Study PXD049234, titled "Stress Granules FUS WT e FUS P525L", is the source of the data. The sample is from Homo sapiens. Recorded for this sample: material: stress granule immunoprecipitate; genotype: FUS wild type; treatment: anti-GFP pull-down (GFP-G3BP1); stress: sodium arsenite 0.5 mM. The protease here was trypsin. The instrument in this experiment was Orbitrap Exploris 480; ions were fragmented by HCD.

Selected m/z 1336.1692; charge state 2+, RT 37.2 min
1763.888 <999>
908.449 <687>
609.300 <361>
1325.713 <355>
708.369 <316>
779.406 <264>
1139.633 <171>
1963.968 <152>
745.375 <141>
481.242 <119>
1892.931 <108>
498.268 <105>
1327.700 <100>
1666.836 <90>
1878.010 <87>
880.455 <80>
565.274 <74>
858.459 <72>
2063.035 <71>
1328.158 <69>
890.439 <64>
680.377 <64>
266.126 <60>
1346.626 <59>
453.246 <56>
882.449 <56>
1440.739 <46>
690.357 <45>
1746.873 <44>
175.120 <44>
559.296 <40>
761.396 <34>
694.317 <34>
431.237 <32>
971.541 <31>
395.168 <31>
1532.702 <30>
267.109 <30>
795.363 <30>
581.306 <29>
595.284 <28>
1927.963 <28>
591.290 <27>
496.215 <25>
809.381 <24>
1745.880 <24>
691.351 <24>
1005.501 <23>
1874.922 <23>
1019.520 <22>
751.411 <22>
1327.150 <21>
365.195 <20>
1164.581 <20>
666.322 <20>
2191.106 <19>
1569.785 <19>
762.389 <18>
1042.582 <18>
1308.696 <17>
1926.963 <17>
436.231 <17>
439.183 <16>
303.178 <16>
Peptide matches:
* LTEHQVAEPPEDWPALIWQQQR (prob. 99%)
Intensity explained: 89%
Cleavages seen: 19 of 21
Source protein: Enhancer of mRNA-decapping protein 4 (EDC4, Q6P2E9)
Location: 938-959
Organism: Homo sapiens
Precursor neutral mass: 2670.324 Da
Assignments:
1763.888 <999> = y14
908.449 <687> = b8
609.300 <361> = b5
1325.713 <355> = y10
708.369 <316> = b6
779.406 <264> = b7
1139.633 <171> = y9
1963.968 <152> = y16
745.375 <141> = y5
481.242 <119> = b4
1892.931 <108> = y15
498.268 <105> = n/a
1327.700 <100> = n/a
1666.836 <90> = y13
1878.010 <87> = n/a
880.455 <80> = a8
565.274 <74> = n/a
858.459 <72> = y6
2063.035 <71> = y17
1328.158 <69> = n/a
890.439 <64> = b8-H2O
680.377 <64> = a6
266.126 <60> = int(HQ)
1346.626 <59> = b12
453.246 <56> = a4
882.449 <56> = y14++
1440.739 <46> = y11
690.357 <45> = b6-H2O
1746.873 <44> = y14-NH3
175.120 <44> = y1
559.296 <40> = y4
761.396 <34> = b7-H2O
694.317 <34> = n/a
431.237 <32> = y3
971.541 <31> = y7
395.168 <31> = int(EHQ)
1532.702 <30> = b13
267.109 <30> = int(EH)
795.363 <30> = n/a
581.306 <29> = a5
595.284 <28> = n/a
1927.963 <28> = b17 isotope
591.290 <27> = b5-H2O
496.215 <25> = int(TEHQ)
809.381 <24> = n/a
1745.880 <24> = y14-H2O
691.351 <24> = n/a
1005.501 <23> = b9
1874.922 <23> = y15-H2O
1019.520 <22> = n/a
751.411 <22> = a7
1327.150 <21> = n/a
365.195 <20> = int(HQV)
1164.581 <20> = y19++
666.322 <20> = n/a
2191.106 <19> = y18
1569.785 <19> = y12
762.389 <18> = n/a
1042.582 <18> = y8
1308.696 <17> = y10-NH3
1926.963 <17> = b17
436.231 <17> = int(HQVA)
439.183 <16> = int(PPED)
303.178 <16> = y2